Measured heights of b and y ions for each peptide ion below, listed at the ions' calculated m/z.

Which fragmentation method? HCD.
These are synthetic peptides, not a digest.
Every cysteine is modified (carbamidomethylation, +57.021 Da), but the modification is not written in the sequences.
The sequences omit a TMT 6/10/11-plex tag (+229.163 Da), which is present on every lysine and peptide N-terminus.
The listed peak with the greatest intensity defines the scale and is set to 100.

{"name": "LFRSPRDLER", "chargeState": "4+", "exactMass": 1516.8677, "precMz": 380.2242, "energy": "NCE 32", "x": [175.119, 209.126, 262.480, 291.491, 304.162, 323.716, 329.541, 343.254, 343.525, 344.690, 367.232, 367.884, 392.548, 393.217, 405.578, 415.758, 417.246, 436.733, 448.593, 490.323, 532.273, 588.318], "y": [90, 3, 4, 2, 63, 60, 24, 100, 4, 5, 45, 94, 19, 79, 9, 5, 68, 89, 34, 30, 45, 2], "label": ["y1", "y3^2+", "y6^3+", "y7^3+", "y2", "b3^2+", "b6^3+", "b1", "y8^3+", "y5^2+", "b4^2+", "b7^3+", "y9^3+", "y6^2+", "b8^3+", "b5^2+", "y3", "y7^2+", "b9^3+", "b2", "y4", "y9^2+"]}

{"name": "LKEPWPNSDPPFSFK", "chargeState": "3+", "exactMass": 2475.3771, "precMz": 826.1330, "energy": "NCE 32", "x": [343.254, 350.760, 376.276, 415.281, 427.752, 463.807, 476.279, 523.344, 556.847, 605.373, 610.376, 662.395, 682.856, 700.512, 705.911, 757.445, 763.424, 811.951, 829.555, 854.497, 926.608, 951.550, 1066.577, 1067.572, 1112.687, 1153.609, 1267.652, 1323.782, 1364.705, 1525.842], "y": [2, 1, 6, 11, 6, 5, 54, 6, 37, 3, 10, 11, 6, 3, 6, 6, 100, 5, 10, 21, 2, 68, 2, 2, 12, 3, 1, 1, 6, 11], "label": ["b1", "b2^2+", "y1", "b3^2+", "y5^2+", "b4^2+", "y6^2+", "y2", "b5^2+", "b6^2+", "y3", "b7^2+", "y10^2+", "b2", "b8^2+", "y4", "b9^2+", "b10^2+", "b3", "y5", "b4", "y6", "y7", "y14^2+", "b5", "y8", "y9", "b7", "y10", "b9"]}

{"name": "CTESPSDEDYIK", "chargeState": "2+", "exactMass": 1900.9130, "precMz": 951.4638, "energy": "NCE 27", "x": [376.276, 390.201, 489.360, 491.249, 620.291, 652.423, 707.323, 767.450, 891.408, 896.493, 1006.435, 1011.520, 1135.478, 1195.604, 1250.504, 1282.636, 1411.679, 1413.568, 1512.727, 1526.652], "y": [66, 32, 15, 13, 54, 100, 51, 13, 6, 54, 48, 4, 8, 31, 45, 22, 5, 7, 8, 15], "label": ["y1", "b1", "y2", "b2", "b3", "y3", "b4", "y4", "b6", "y5", "b7", "y6", "b8", "y8", "b9", "y9", "y10", "b10", "y11", "b11"]}